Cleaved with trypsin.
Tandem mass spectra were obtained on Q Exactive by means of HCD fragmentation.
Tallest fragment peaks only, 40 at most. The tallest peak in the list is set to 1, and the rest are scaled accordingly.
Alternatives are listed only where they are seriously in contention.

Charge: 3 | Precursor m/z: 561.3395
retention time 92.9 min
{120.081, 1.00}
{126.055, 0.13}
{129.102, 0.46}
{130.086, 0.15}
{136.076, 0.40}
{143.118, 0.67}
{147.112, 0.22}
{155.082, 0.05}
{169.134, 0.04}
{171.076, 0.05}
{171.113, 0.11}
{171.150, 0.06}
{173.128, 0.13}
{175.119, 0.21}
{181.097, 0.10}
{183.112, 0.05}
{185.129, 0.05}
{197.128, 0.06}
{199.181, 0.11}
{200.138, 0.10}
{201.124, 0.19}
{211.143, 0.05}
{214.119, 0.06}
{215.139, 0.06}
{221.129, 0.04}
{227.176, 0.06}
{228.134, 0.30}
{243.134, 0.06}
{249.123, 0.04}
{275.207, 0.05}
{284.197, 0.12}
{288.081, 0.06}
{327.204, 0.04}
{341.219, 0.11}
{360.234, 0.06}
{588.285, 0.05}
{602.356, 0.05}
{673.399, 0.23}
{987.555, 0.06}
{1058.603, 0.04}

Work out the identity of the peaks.
129.102 (y1-H2O+) | 130.086 (y1-NH3+) | 143.118 (a1+) | 147.112 (y1+) | 171.113 (b1+) | 200.138 (a2+) | 228.134 (b2+) | 284.197 (int. GLL) | 341.219 (b3+) | 360.234 (y3+) | 602.356 (y5+) | 673.399 (y6+) | 987.555 (y9+) | 1058.603 (y10+)

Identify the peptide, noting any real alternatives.
(cam)-LGLLGLANSLAIEGRK
Probability: 85%
Not ruled out: n/a

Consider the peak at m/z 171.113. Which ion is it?
mz=171.113; ion=b1+; description=the first residue (L), charge 1+